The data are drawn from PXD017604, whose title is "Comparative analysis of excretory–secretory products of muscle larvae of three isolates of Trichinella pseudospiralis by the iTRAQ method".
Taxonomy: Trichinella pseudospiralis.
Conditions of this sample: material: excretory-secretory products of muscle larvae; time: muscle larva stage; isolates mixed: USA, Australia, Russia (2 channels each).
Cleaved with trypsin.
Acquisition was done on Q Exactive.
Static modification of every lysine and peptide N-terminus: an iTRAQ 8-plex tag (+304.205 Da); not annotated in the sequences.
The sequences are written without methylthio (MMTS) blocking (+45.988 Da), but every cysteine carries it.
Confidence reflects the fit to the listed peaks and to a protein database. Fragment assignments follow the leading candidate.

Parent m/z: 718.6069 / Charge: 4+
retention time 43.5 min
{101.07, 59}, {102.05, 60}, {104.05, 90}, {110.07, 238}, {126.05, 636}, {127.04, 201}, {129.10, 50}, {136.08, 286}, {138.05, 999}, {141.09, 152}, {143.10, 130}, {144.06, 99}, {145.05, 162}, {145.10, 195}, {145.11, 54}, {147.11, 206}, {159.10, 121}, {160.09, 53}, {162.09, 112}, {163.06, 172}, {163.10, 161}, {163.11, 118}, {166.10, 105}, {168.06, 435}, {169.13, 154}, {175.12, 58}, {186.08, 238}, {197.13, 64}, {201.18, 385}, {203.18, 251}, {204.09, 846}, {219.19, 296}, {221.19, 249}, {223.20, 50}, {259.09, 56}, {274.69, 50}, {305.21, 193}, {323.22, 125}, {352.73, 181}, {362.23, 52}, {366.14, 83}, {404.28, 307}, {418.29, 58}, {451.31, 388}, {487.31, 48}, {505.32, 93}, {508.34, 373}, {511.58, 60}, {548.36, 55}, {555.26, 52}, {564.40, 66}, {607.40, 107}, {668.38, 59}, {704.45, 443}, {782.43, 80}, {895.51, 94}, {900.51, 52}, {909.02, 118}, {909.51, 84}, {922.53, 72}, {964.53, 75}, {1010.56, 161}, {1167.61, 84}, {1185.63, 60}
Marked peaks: 104.05 (imm M); 136.08 (imm Y); 138.05 (oxonium HexNAc fragment); 144.06 (oxonium HexNAc fragment); 168.06 (oxonium HexNAc-2H2O); 169.13 (int PV-28); 186.08 (oxonium HexNAc-H2O); 197.13 (int PV); 204.09 (oxonium HexNAc); 352.73 (y4^2); 366.14 (oxonium HexHexNAc); 404.28 (b1); 451.31 (y1); 487.31 (b2-18); 505.32 (b2); 508.34 (y2); 607.40 (y3); 668.38 (b3); 704.45 (y4); 782.43 (b4); 895.51 (b5); 909.02 (Y0^2); 922.53 (y6); 964.53 (b6-18); 1010.56 (Y1^2)
Best candidate: VTYN[Glycan:HexNAc2Hex4]LSMPVGK
Confidence: high
Modifications: an N-glycan of composition HexNAc2Hex4 on N4
Monoisotopic mass: 2870.4079 Da
Observed mass: 2870.398 Da
Order taken from the database: S6-M7